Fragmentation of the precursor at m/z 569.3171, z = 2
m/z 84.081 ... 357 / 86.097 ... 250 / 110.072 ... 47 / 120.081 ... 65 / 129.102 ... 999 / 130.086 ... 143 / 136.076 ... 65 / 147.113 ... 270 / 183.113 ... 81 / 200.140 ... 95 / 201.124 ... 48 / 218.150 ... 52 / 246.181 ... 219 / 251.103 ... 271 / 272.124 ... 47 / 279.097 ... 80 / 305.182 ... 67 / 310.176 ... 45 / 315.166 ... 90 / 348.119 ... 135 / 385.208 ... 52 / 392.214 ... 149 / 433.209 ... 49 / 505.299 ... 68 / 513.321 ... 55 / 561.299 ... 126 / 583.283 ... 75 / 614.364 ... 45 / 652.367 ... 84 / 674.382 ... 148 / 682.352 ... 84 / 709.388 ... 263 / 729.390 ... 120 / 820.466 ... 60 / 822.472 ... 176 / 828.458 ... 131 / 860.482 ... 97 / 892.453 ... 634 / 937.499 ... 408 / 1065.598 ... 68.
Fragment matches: 147.11 -> y1; 246.18 -> y2; 614.36 -> y5; 729.39 -> y6; 828.46 -> y7; 310.18 -> b3; 892.45 -> b8; 129.10 -> y1-18; 130.09 -> y1-17; 392.21 -> b4-17; 183.11 -> a2; 84.08 -> immonium K-17
Proposed sequence: (pyro)-QVVVDRPDVK (95%)
Mods: cyclisation to pyroglutamate on the N-terminus
Chemical formula: C50H84N14O16
Precursor mass error: +0.6 ppm
Intensity explained: 51%
Bond coverage: 5 of 9
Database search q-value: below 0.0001
Source protein: ATP-dependent zinc metalloprotease FtsH (ftsH, A0A0B7GPU4)
Precursor neutral mass: 1136.620 Da
Likely co-fragmented peptide: AKDLGFLSSAK (2+, m/z 568.82): 200.14 -> b2; 218.15 -> y2; 305.18 -> y3; 315.17 -> b3; 505.30 -> y5; 652.37 -> y6; 709.39 -> y7; 822.47 -> y8; 937.50 -> y9; 1065.60 -> y10

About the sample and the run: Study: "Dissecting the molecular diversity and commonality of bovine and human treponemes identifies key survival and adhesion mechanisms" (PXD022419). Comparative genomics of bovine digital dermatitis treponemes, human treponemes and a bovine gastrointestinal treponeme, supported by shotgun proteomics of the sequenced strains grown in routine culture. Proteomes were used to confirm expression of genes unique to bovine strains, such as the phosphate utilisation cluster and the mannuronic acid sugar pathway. Proteins were proteolysed with trypsin. MS/MS acquired on Q Exactive.